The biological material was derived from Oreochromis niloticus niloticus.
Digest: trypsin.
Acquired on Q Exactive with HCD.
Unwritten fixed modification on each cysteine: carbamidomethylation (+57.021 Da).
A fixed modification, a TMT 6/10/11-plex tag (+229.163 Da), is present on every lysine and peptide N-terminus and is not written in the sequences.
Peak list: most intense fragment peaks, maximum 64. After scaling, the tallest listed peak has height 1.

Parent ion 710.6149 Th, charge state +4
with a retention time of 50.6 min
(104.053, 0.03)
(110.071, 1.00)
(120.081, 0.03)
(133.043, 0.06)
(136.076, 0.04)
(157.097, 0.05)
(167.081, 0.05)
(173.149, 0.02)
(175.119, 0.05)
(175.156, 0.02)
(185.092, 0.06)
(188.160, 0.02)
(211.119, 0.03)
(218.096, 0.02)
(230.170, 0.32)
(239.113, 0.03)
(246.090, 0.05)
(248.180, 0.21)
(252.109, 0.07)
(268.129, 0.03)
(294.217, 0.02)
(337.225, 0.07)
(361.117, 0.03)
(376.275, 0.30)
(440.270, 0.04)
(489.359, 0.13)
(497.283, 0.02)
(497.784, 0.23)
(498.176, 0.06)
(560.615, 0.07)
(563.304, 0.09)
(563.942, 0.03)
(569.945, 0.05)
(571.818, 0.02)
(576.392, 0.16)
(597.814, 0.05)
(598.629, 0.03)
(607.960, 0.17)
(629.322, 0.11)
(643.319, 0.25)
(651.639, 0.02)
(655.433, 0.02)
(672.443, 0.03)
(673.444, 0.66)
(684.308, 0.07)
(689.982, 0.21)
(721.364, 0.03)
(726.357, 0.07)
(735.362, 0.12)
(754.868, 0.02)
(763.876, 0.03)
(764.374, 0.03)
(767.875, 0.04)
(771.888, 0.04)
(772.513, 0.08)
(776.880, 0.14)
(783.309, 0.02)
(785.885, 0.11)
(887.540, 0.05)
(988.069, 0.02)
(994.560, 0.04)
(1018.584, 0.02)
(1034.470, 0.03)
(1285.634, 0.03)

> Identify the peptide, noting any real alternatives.
KYEDMCPSTHNMDVPSIK (prob. 0.99)

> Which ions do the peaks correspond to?
| m/z | ion |
|---|---|
| 376.28 | y1 |
| 489.36 | y2 |
| 576.39 | y3 |
| 673.44 | y4 |
| 337.23 | y4²⁺ |
| 772.51 | y5 |
| 887.54 | y6 |
| 1018.58 | y7 |
| 294.22 | b1²⁺ |
| 440.27 | b3²⁺ |
| 994.56 | b4 |
| 497.78 | b4²⁺ |
| 563.30 | b5²⁺ |
| 1285.63 | b6 |
| 643.32 | b6²⁺ |
| 735.36 | b8²⁺ |
| 785.89 | b9²⁺ |
| 569.95 | b10³⁺ |
| 607.96 | b11³⁺ |
| 651.64 | b12³⁺ |
| 1034.47 | b13²⁺ |
| 689.98 | b13³⁺ |
| 655.43 | y4-H2O |
| 726.36 | b8-H2O²⁺ |
| 776.88 | b9-H2O²⁺ |
| 157.10 | internal PS-CO |
| 167.08 | internal PS-H2O |
| 185.09 | internal PS |
| 211.12 | internal TH-CO |
| 218.10 | internal NM-CO |
| 239.11 | internal TH |
| 246.09 | internal NM |
| 252.11 | internal HN |
| 361.12 | internal NMD |
| 498.18 | internal HNMD |
| 104.05 | Imm-M |
| 110.07 | Imm-H |
| 133.04 | Imm-C(cam) |
| 136.08 | Imm-Y |
| 230.17 | intact tag |

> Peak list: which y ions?
y1, y2, y3, y4, y5, y6 and y7.

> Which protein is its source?
Eukaryotic translation initiation factor 5A (eif5a, I3KRW9), residues 69 to 86.

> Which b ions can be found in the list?
b1, b3, b4, b5, b6, b8, b9, b10, b11, b12 and b13.

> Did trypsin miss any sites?
1 altogether: after K1.